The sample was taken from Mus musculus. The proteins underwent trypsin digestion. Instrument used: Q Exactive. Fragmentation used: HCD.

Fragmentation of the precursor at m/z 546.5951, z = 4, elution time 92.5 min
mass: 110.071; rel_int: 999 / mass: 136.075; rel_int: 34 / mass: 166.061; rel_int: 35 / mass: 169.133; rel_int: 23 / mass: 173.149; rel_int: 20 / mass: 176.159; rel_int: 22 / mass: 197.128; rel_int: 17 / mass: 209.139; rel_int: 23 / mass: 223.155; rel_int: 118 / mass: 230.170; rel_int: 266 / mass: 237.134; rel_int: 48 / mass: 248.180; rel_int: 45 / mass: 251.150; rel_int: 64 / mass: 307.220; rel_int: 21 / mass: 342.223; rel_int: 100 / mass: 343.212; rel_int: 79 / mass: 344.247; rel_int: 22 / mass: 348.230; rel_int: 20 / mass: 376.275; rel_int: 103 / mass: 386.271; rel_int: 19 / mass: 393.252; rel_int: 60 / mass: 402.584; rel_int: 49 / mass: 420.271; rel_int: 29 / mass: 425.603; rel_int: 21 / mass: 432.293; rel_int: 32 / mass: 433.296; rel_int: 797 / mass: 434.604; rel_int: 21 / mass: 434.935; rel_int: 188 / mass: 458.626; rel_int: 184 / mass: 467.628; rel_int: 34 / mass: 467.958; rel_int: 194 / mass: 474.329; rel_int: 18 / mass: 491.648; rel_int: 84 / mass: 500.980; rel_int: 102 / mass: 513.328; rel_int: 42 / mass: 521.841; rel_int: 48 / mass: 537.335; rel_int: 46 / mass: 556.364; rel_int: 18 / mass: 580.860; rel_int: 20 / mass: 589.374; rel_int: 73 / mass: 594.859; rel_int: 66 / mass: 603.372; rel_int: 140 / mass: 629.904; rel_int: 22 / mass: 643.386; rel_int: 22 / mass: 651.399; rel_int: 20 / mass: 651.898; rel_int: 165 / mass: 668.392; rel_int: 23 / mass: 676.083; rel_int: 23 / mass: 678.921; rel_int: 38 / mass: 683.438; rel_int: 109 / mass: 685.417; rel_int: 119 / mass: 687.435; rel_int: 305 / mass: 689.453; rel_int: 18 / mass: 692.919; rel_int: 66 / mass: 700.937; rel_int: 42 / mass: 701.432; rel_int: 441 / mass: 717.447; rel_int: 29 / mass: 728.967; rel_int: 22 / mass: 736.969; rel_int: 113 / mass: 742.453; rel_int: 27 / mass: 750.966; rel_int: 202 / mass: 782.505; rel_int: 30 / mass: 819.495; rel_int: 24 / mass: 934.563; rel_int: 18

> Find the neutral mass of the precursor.
That works out to 2182.351 Da: (m/z − 1.00728) × 4.

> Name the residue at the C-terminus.
Lysine, i.e. K.

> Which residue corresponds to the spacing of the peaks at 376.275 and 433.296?
A difference of 57.021 is observed; it matches glycine (G), residue mass 57.021.

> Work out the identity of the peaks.
ion	m/z
y1	376.275
y2	433.296
y4	683.438
y4^2	342.223
y5	782.505
b1	386.271
b4	685.417
b4^2	343.212
b5^2	521.841
b5^3	348.230
b6^2	603.372
b6^3	402.584
b7^2	651.898
b7^3	434.935
b8^2	701.432
b8^3	467.958
b9^2	750.966
b9^3	500.980
b10^2	819.495
b4-NH3	668.392
b5-NH3^2	513.328
b6-NH3^2	594.859
b7-NH3^2	643.386
b8-NH3^2	692.919
b9-NH3^2	742.453
internal-PV-CO	169.133
internal-PV	197.128
internal-VH-CO	209.139
internal-HI-CO	223.155
internal-VH	237.134
internal-HI	251.150
internal-K[TMT6plex]YPV	717.447
imm. H	110.071
imm. Y	136.075
tag ion	230.170

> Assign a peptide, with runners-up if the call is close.
[TMT6plex]-RLADK[TMT6plex]YPVVHIGK[TMT6plex] - very high, 99%

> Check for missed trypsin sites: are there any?
The peptide has 2, after R1 and K5.

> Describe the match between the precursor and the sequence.
The calculated value is m/z 546.5962, and the resulting error is -2.1 ppm.

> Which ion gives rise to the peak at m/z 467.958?
Ion b8^3 is the peak at m/z 467.958: the first 8 residues (RLADKYPV), charge 3+.